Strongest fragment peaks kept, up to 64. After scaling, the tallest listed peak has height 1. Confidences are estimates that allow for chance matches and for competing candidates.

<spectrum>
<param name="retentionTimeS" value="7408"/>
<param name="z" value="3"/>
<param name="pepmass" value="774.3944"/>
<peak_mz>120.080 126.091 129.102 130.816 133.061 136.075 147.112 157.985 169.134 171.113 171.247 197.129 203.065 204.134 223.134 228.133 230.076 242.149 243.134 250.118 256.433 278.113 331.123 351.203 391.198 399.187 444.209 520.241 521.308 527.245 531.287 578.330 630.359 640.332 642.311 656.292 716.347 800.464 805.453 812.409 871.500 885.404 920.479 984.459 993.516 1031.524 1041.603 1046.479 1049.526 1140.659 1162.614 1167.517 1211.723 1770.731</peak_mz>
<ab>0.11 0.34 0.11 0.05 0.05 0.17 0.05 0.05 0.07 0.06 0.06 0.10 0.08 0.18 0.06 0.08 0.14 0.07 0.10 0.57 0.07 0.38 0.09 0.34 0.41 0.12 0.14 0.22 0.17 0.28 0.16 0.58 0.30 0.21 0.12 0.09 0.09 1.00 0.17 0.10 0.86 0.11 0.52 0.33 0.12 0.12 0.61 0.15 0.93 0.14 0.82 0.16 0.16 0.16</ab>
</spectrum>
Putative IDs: {"NYIEPVSDQIIEDNLGGIFGK": "confident"}
Molecular formula: C104H161N25O35
Calculated monoisotopic mass: 2320.1587 Da
Explained intensity: 59%
Order taken from the database: N1-Y2, P5-Q9, N14-L15, G17-I18
Fragment matches: y10 at 1049.526, y11 at 1162.614, y6 at 578.330, a2 at 250.118, y9 at 920.479, b3 at 391.198, b2 at 278.113, y3 at 351.203, int. PVSDQ at 527.245, b4 at 520.241, int. PVSDQI at 640.332, y2 at 204.134, immonium Y at 136.075, y5 at 521.308, y8 at 805.453, b9 at 1046.479, int. SDQI at 444.209, int. DN at 230.076, int. PVSD at 399.187, y10-H2O at 1031.524, y1-H2O at 129.102, immonium F at 120.080, int. IE at 243.134, int. PV at 197.129, int. SDQ at 331.123, int. SD at 203.065, int. NL at 228.133, int. PV-CO at 169.134, int. QI at 242.149, int. LG at 171.113, y1 at 147.112

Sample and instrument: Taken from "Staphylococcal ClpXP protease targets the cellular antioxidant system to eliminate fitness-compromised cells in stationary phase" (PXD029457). Taxon: Staphylococcus aureus. Proteins were subjected to digestion with trypsin. Mass spectrometer used: Orbitrap Fusion Lumos.